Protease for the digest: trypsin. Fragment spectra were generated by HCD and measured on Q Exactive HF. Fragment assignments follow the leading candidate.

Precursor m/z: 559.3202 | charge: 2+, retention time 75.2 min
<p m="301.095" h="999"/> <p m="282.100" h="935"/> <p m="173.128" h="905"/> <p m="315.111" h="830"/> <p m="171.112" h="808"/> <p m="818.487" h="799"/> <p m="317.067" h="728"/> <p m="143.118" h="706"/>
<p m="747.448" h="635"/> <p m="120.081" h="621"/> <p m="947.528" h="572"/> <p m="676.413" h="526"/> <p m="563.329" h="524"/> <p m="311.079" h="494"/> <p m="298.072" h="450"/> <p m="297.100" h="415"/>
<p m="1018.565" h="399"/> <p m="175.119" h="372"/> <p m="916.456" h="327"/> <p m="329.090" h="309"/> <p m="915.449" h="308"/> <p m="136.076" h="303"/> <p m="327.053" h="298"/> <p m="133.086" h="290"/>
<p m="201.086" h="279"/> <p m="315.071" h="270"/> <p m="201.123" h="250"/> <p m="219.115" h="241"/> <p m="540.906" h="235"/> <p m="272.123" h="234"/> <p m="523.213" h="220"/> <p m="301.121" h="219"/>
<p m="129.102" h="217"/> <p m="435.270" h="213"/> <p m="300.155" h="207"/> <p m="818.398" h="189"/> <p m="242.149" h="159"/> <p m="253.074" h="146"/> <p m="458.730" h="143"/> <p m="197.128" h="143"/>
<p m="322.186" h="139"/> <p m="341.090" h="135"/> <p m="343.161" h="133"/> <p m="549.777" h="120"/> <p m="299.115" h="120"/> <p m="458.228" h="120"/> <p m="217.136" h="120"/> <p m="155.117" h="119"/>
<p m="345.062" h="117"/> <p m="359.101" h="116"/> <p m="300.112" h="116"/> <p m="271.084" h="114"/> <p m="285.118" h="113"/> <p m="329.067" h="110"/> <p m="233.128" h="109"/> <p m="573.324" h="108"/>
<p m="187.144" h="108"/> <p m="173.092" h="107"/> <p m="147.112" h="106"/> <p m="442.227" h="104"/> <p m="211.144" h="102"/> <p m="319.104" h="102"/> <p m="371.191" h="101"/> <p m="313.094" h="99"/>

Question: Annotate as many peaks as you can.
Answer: 175.119: y(1) +R | 322.186: y(2) +F | 435.270: y(3) +I | 563.329: y(4) +Q | 676.413: y(5) +I | 747.448: y(6) +A | 818.487: y(7) +A | 947.528: y(8) +E | 1018.565: y(9) +A | 171.112: b(2) +VA | 300.155: b(3) +E | 371.191: b(4) +A | 442.227: b(5) +A | 143.118: a(2) | 272.123: int. AEA | 343.161: int. AEAA | 120.081: imm(F)

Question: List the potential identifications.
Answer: VAEAAIQIFR
Certainty: very strong, 99%